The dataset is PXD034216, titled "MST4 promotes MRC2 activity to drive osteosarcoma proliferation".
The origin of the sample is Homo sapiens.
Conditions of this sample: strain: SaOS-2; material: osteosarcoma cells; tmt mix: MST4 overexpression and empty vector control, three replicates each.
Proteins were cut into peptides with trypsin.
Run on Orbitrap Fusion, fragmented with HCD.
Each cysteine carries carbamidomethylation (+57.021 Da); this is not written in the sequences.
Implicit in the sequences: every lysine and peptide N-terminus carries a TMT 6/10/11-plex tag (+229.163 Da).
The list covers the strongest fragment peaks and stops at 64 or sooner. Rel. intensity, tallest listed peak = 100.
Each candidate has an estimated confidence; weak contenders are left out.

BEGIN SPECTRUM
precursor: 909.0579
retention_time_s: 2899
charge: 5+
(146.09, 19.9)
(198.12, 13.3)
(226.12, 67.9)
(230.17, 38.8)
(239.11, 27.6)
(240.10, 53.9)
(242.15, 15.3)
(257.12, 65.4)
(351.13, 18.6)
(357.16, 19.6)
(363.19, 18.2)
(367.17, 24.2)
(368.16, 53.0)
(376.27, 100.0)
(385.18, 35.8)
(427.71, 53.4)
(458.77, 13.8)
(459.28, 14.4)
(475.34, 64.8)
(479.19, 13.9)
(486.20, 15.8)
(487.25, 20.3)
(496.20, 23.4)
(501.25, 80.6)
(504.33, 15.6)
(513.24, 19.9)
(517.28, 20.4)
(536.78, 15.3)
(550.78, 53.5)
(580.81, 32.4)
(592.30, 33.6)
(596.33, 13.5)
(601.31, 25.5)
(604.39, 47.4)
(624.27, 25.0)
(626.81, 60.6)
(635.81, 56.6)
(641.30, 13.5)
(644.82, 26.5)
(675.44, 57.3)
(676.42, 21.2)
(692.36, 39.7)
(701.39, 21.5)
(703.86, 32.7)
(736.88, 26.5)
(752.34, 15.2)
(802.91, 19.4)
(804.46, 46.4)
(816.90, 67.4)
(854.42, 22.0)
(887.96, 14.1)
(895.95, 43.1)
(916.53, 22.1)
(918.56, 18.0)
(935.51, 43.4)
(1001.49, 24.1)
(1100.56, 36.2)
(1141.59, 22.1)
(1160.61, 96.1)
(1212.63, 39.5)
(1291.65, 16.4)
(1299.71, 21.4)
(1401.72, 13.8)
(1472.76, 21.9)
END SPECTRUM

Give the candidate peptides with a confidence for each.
{"TQHEEFVTSLAQQQQQQQQQQQQLQMPQMEAEVK": 0.99}

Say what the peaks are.
* 198.12 = internal PQ-CO
* 226.12 = internal PQ
* 230.17 = tag ion
* 242.15 = internal QL
* 257.12 = internal QQ
* 357.16 = internal QMP
* 363.19 = b4^2
* 376.27 = y1
* 385.18 = internal QQQ
* 427.71 = b5^2
* 459.28 = b2
* 475.34 = y2
* 486.20 = internal PQME
* 501.25 = b6^2
* 513.24 = internal QQQQ
* 550.78 = b7^2
* 580.81 = y8^2
* 592.30 = b8-H2O^2
* 596.33 = b3
* 601.31 = b8^2
* 604.39 = y3
* 635.81 = b9-H2O^2
* 644.82 = b9^2
* 692.36 = b10-H2O^2
* 736.88 = b11^2
* 804.46 = y5
* 854.42 = b5
* 935.51 = y6
* 1001.49 = b6
* 1100.56 = b7
* 1160.61 = y8
* 1291.65 = y9
* 1401.72 = b10
* 1472.76 = b11

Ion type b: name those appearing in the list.
b2, b3, b4, b5, b6, b7, b8, b9, b10 and b11.

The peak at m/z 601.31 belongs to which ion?
The ion observed at m/z 601.31 is b8^2. It represents the first 8 residues (TQHEEFVT), charge 2+.